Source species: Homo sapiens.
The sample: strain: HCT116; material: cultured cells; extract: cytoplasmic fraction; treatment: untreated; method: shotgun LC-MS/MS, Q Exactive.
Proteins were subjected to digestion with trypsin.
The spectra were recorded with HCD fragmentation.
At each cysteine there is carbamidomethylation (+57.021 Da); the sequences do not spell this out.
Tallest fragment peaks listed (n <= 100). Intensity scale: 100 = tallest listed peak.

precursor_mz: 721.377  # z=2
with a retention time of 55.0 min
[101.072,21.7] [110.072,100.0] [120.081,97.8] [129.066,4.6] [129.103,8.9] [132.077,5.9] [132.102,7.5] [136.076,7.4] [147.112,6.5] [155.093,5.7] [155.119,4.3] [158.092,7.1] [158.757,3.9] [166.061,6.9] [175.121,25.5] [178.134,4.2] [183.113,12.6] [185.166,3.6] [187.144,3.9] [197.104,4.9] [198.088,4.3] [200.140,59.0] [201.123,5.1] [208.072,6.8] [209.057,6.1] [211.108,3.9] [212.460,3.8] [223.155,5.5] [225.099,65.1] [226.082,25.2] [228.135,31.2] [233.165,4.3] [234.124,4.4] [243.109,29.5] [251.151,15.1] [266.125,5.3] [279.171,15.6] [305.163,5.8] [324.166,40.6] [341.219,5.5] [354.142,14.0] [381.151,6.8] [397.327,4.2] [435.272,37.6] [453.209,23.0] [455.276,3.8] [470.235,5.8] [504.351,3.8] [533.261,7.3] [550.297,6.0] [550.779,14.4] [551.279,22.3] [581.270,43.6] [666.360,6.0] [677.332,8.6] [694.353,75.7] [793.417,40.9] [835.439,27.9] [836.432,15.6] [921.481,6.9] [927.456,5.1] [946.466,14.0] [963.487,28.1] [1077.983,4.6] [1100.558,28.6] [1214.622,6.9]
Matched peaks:
101.072: imm. Q
110.072: imm. H
120.081: imm. F
132.102: y1
197.104: a2
200.140: int VQ-28
225.099: b2
228.135: int VQ
243.109: int QN
279.171: y2
324.166: b3
341.219: int QLV
453.209: b4
470.235: int VQNQ
581.270: b5
666.360: a6
677.332: b6-17
694.353: b6
793.417: b7
921.481: b8
Ranked matches:
* SHVEQLVQNQFI | probable, 90%
Modified residues: none
Elemental formula: C64H100N18O20
Residues whose order the peaks leave open: S1-H2, N9-Q10